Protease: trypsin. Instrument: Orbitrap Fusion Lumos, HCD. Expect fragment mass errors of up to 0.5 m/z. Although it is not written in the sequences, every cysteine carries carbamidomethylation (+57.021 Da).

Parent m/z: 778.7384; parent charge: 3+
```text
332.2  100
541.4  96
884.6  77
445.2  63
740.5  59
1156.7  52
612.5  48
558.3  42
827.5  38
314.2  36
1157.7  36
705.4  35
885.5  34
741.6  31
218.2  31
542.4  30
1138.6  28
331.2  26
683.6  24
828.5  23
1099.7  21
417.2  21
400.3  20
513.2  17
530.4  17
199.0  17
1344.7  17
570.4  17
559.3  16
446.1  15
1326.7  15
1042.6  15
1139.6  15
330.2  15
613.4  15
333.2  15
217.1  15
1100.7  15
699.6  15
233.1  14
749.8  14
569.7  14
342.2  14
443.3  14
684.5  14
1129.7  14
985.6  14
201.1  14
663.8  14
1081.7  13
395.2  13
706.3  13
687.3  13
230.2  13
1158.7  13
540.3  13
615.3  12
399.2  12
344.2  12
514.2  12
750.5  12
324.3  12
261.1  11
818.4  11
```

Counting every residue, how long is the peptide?
It has 25 residues.

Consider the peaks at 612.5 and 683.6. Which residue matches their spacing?
The spacing comes out at 71.1. That corresponds to alanine (A), residue mass 71.0.

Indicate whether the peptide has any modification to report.
Nope.

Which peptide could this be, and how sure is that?
  DTDLLFLTAGMGGGTGSGAAPIIAK - near certain

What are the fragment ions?
- y2, 218.2
- y3, 331.2
- y5, 541.4
- y6, 612.5
- y7, 683.6
- y7^2, 342.2
- y8, 740.5
- y9, 827.5
- y10, 884.6
- y11, 985.6
- y12, 1042.6
- y13, 1099.7
- y14, 1156.7
- y16, 1344.7
- b2, 217.1
- b3, 332.2
- b4, 445.2
- b5, 558.3
- b6, 705.4
- b7, 818.4
- y13-H2O, 1081.7
- y16-H2O, 1326.7
- b2-H2O, 199.0
- b5-H2O, 540.3
- b6-H2O, 687.3
- a4, 417.2
- a5, 530.4
- b3-H2O or y3-NH3, 314.2
- b4 iso1, 446.1
- y5 iso1, 542.4
- b5 iso1, 559.3
- y6 iso1, 613.4
- b6 iso1, 706.3
- y8 iso1, 741.6
- y9 iso1, 828.5
- y10 iso1, 885.5
- y13 iso1, 1100.7
- y14 iso1, 1157.7